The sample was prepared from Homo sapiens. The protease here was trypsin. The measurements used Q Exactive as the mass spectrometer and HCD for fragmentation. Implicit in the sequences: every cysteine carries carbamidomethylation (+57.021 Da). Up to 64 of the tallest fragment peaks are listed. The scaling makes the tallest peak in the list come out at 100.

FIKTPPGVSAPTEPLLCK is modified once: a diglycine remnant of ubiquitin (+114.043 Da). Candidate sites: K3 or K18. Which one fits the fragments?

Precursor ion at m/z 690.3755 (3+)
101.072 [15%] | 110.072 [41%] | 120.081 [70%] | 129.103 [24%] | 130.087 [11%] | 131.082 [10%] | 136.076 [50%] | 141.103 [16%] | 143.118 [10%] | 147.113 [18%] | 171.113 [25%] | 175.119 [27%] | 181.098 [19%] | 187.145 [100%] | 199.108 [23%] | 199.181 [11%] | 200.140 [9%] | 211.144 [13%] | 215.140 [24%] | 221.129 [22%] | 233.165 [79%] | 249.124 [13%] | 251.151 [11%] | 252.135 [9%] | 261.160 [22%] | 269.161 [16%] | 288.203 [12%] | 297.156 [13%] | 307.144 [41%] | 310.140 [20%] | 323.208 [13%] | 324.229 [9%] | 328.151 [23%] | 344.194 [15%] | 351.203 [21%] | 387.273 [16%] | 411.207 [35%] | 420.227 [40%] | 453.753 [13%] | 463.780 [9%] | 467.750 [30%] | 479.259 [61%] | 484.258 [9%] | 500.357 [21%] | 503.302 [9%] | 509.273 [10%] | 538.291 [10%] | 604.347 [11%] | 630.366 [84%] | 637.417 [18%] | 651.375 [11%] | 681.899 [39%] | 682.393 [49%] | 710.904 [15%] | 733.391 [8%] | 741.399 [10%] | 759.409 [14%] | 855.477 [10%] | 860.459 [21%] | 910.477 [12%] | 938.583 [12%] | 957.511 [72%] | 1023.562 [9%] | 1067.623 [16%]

The site is K3, that is, FIK(+114.04)TPPGVSAPTEPLLCK. The fragment evidence, y8(2+) at 479.259, y5 at 630.366 and y8 at 957.511, agrees with K3 but not with K18.

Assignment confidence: high
Ions assigned:
  120.081 immonium F
  129.103 y1-H2O
  130.087 y1-NH3
  147.113 y1
  171.113 internal TP-CO
  181.098 internal TP-H2O
  199.108 internal TP
  211.144 internal PL
  233.165 a2
  252.135 internal PPG
  261.160 b2
  307.144 y2
  310.140 internal PTE-H2O
  324.229 internal PLL
  328.151 internal PTE
  344.194 internal K(+114.04)T
  351.203 b5(2+)
  420.227 y3
  479.259 y8(2+)
  484.258 internal PLLC
  503.302 b3
  509.273 internal PPGVSA
  538.291 internal PTEPL
  604.347 b4
  630.366 y5
  651.375 internal PTEPLL
  733.391 y14(2+)
  741.399 y6-H2O
  759.409 y6
  855.477 b7
  860.459 y7
  957.511 y8
  1023.562 b9-H2O